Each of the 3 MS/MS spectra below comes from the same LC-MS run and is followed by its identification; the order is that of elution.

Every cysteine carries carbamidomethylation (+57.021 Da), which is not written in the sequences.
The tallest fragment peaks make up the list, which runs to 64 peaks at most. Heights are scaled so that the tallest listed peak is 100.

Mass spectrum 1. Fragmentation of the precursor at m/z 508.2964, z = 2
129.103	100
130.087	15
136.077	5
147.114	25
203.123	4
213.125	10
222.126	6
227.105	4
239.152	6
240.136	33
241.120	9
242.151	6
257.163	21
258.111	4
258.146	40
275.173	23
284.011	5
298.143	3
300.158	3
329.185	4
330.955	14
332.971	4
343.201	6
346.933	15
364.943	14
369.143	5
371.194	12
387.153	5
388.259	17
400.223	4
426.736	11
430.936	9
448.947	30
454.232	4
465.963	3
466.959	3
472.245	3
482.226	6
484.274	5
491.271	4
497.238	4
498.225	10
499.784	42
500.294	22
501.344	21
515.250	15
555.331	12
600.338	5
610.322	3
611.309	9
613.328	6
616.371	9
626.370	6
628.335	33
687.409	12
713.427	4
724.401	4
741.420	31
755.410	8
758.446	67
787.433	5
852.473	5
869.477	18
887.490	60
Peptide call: KEAADIIQK
Confidence: 99%
Explained intensity: 73% | Organism: Homo sapiens | Measured neutral mass: 1014.578 Da | Residues the ladder does not order: none
Peak annotations:
129.103	100	y1-H2O
130.087	15	y1-NH3
136.077	5	unassigned
147.114	25	y1
203.123	4	unassigned
213.125	10	unassigned
222.126	6	unassigned
227.105	4	unassigned
239.152	6	unassigned
240.136	33	b2-H2O
241.120	9	b2-NH3
242.151	6	internal IQ
257.163	21	y2-H2O
258.111	4	internal AAD
258.146	40	b2
275.173	23	y2
284.011	5	unassigned
298.143	3	unassigned
300.158	3	internal ADI
329.185	4	b3
330.955	14	unassigned
332.971	4	unassigned
343.201	6	unassigned
346.933	15	unassigned
364.943	14	unassigned
369.143	5	unassigned
371.194	12	internal AADI
387.153	5	internal EAAD
388.259	17	y3
400.223	4	b4
426.736	11	unassigned
430.936	9	unassigned
448.947	30	unassigned
454.232	4	unassigned
465.963	3	unassigned
466.959	3	unassigned
472.245	3	unassigned
482.226	6	unassigned
484.274	5	unassigned
491.271	4	unassigned
497.238	4	b5-H2O
498.225	10	b5-NH3
499.784	42	precursor-NH3++
500.294	22	unassigned
501.344	21	y4
515.250	15	b5
555.331	12	unassigned
600.338	5	a6
610.322	3	b6-H2O
611.309	9	b6-NH3
613.328	6	unassigned
616.371	9	y5
626.370	6	unassigned
628.335	33	b6
687.409	12	y6
713.427	4	a7
724.401	4	unassigned
741.420	31	b7
755.410	8	unassigned
758.446	67	y7
787.433	5	unassigned
852.473	5	unassigned
869.477	18	b8
887.490	60	y8

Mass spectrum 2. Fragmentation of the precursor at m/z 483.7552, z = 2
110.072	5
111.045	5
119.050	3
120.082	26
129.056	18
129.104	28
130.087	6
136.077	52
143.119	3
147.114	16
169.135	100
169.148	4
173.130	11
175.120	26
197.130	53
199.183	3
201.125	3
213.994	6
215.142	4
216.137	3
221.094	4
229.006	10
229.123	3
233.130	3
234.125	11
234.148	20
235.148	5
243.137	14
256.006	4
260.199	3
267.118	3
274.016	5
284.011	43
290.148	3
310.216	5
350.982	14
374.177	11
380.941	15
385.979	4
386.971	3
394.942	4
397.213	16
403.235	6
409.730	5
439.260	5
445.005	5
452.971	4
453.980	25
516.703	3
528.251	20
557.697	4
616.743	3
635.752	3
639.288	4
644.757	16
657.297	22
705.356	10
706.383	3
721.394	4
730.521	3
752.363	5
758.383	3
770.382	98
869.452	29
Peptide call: PVLEMYSK
Confidence: 99%
Explained intensity: 59% | Measured neutral mass: 965.496 Da | Residues the ladder does not order: none
Peak annotations:
110.072	5	unassigned
111.045	5	unassigned
119.050	3	unassigned
120.082	26	unassigned
129.056	18	unassigned
129.104	28	y1-H2O
130.087	6	y1-NH3
136.077	52	immonium Y
143.119	3	unassigned
147.114	16	y1
169.135	100	a2
169.148	4	unassigned
173.130	11	unassigned
175.120	26	unassigned
197.130	53	b2
199.183	3	unassigned
201.125	3	unassigned
213.994	6	unassigned
215.142	4	internal LE-CO
216.137	3	y2-H2O
221.094	4	unassigned
229.006	10	unassigned
229.123	3	unassigned
233.130	3	unassigned
234.125	11	unassigned
234.148	20	y2
235.148	5	unassigned
243.137	14	internal LE
256.006	4	unassigned
260.199	3	unassigned
267.118	3	unassigned
274.016	5	unassigned
284.011	43	unassigned
290.148	3	unassigned
310.216	5	b3
350.982	14	unassigned
374.177	11	internal LEM
380.941	15	unassigned
385.979	4	unassigned
386.971	3	unassigned
394.942	4	unassigned
397.213	16	y3
403.235	6	unassigned
409.730	5	unassigned
439.260	5	b4
445.005	5	unassigned
452.971	4	unassigned
453.980	25	unassigned
516.703	3	unassigned
528.251	20	y4
557.697	4	unassigned
616.743	3	unassigned
635.752	3	unassigned
639.288	4	y5-H2O
644.757	16	unassigned
657.297	22	y5
705.356	10	unassigned
706.383	3	unassigned
721.394	4	unassigned
730.521	3	unassigned
752.363	5	unassigned
758.383	3	unassigned
770.382	98	y6
869.452	29	y7

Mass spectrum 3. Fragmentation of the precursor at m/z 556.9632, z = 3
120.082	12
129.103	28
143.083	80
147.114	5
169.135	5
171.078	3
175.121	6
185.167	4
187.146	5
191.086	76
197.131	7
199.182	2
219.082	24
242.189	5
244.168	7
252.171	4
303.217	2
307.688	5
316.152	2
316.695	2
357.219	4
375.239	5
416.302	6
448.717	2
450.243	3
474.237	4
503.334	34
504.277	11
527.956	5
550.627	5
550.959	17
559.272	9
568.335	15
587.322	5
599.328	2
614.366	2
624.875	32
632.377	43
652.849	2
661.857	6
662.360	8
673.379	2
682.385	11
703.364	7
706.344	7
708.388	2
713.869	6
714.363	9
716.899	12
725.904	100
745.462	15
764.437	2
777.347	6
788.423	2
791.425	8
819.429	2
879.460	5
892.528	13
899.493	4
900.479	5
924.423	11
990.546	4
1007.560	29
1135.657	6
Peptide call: SMSDLKDFLESIRK
Confidence: 99%
Explained intensity: 70% | Measured neutral mass: 1667.868 Da | Residues the ladder does not order: none
Peak annotations:
120.082	12	immonium F
129.103	28	y1-H2O
143.083	80	unassigned
147.114	5	y1
169.135	5	unassigned
171.078	3	unassigned
175.121	6	unassigned
185.167	4	unassigned
187.146	5	unassigned
191.086	76	a2
197.131	7	unassigned
199.182	2	unassigned
219.082	24	b2
242.189	5	internal LK
244.168	7	unassigned
252.171	4	y4++
303.217	2	y2
307.688	5	y5-H2O++
316.152	2	internal SDL
316.695	2	y5++
357.219	4	internal DLK
375.239	5	unassigned
416.302	6	y3
448.717	2	unassigned
450.243	3	unassigned
474.237	4	unassigned
503.334	34	y4
504.277	11	unassigned
527.956	5	y13+++
550.627	5	unassigned
550.959	17	precursor-H2O+++
559.272	9	unassigned
568.335	15	y9++
587.322	5	unassigned
599.328	2	unassigned
614.366	2	y5-H2O
624.875	32	y10++
632.377	43	y5
652.849	2	unassigned
661.857	6	unassigned
662.360	8	unassigned
673.379	2	y11-H2O++
682.385	11	y11++
703.364	7	unassigned
706.344	7	unassigned
708.388	2	unassigned
713.869	6	unassigned
714.363	9	unassigned
716.899	12	y12-H2O++
725.904	100	y12++
745.462	15	y6
764.437	2	unassigned
777.347	6	b7
788.423	2	unassigned
791.425	8	y13++
819.429	2	unassigned
879.460	5	unassigned
892.528	13	y7
899.493	4	unassigned
900.479	5	unassigned
924.423	11	b8
990.546	4	unassigned
1007.560	29	y8
1135.657	6	y9

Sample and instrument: Taxon: Homo sapiens. Fragmentation technique: HCD.